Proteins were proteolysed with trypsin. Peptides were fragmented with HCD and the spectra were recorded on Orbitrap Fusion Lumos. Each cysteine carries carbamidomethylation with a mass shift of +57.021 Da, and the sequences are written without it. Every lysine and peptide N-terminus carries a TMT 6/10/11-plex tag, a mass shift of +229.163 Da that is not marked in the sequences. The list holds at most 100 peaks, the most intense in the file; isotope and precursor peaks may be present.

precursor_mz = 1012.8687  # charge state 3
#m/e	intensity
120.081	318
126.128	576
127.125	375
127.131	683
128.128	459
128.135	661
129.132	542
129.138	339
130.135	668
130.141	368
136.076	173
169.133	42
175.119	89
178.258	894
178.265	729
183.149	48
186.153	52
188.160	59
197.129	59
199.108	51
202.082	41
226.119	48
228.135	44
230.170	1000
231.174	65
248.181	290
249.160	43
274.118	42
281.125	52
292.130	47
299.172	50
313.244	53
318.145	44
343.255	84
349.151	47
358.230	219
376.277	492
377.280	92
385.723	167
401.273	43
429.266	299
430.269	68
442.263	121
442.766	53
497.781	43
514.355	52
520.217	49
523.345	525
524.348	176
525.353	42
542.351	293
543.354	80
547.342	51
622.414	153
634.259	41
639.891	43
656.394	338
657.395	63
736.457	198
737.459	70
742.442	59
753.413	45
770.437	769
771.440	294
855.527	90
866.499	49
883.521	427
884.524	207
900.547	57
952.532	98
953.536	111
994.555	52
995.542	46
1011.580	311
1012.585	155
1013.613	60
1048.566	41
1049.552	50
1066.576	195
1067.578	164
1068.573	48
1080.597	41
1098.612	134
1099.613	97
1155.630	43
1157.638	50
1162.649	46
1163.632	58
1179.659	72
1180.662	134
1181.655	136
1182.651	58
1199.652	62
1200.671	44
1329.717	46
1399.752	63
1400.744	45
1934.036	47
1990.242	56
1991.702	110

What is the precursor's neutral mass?
The calculation (m/z − 1.00728) × 3 returns 3035.584 Da.

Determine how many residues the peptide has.
It contains 23 residues.

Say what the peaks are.
376.28 -> y1 +K, 523.35 -> y2 +F, 622.41 -> y3 +V, 736.46 -> y4 +N, 952.53 -> y6 +SE, 1066.58 -> y7 +N, 1179.66 -> y8 +I, 1399.75 -> y10 +GY, 358.23 -> b1 +Q, 429.27 -> b2 +A, 542.35 -> b3 +L, 656.39 -> b4 +N, 770.44 -> b5 +N, 883.52 -> b6 +L, 1098.61 -> b8 +QS, 1199.65 -> b9 +T, 1048.57 -> y7-18, 1049.55 -> y7-17, 753.41 -> b5-17, 866.50 -> b6-17, 994.56 -> b7-17, 1080.60 -> b8-18, 1181.66 -> b9-18, 401.27 -> a2, 514.36 -> a3, 742.44 -> a5, 855.53 -> a6, 202.08 -> int(NS), 228.14 -> int(LN), 274.12 -> int(FSG-18), 292.13 -> int(FSG), 299.17 -> int(ALN), 349.15 -> int(SGFG), 120.08 -> imm. F, 136.08 -> imm. Y, 230.17 -> whole tag, 126.13 -> tag reporter, 127.13 -> tag reporter, 127.13 -> tag reporter, 128.13 -> tag reporter, 128.14 -> tag reporter, 129.13 -> tag reporter, 129.14 -> tag reporter, 130.14 -> tag reporter, 130.14 -> tag reporter, 231.17 -> whole tag+i, 377.28 -> y1+i, 430.27 -> b2+i, 524.35 -> y2+i, 525.35 -> y2+2i, 543.35 -> b3+i, 657.40 -> b4+i, 737.46 -> y4+i, 771.44 -> b5+i, 884.52 -> b6+i, 953.54 -> y6+i, 1067.58 -> y7+i, 1068.57 -> y7+2i, 1099.61 -> b8+i, 1182.65 -> b9-18+i, 1400.74 -> y10+i

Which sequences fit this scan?
QALNNLQSTFSGFGYINSENVFK (99%)